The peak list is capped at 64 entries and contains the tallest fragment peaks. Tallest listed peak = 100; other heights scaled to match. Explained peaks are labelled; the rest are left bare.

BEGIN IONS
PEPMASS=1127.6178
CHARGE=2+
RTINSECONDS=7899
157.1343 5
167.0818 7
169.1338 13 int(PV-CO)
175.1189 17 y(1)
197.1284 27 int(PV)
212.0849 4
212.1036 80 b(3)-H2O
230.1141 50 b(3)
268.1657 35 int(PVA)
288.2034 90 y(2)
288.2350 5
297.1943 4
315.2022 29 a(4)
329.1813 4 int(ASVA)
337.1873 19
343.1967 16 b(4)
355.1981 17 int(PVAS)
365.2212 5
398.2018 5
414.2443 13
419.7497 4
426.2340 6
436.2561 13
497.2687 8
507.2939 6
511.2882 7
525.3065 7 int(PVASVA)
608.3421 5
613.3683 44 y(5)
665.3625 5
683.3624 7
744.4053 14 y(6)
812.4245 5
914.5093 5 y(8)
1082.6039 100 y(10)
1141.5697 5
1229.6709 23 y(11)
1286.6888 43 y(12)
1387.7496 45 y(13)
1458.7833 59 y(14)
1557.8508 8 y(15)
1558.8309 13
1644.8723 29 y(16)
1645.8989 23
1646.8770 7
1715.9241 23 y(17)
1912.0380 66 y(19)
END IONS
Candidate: GTAIPVASVATGFPAGLMPLDLR (99%)
Modified residues: none; Theoretical neutral mass: 2253.2191 Da; Matched intensity: 82%; Backbone bonds with an ion: 15 of 22; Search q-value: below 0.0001; From protein: Deoxyribose-phosphate aldolase (Pden_3897, A1B8W9); Taxon: Paracoccus denitrificans; Residues the ladder does not order: G1-A3, P5-V6, P14-A15, G16-L17, P19-D21

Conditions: Material from Paracoccus denitrificans PD1222 was analysed. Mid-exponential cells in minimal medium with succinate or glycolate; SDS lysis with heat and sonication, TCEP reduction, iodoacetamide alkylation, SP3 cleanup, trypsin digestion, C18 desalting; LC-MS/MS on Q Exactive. Sample details: strain: PD1222; material: cells; time: mid-exponential phase; extract: SDS lysate, tryptic peptides (SP3). Digest: trypsin. These spectra were measured on Q Exactive.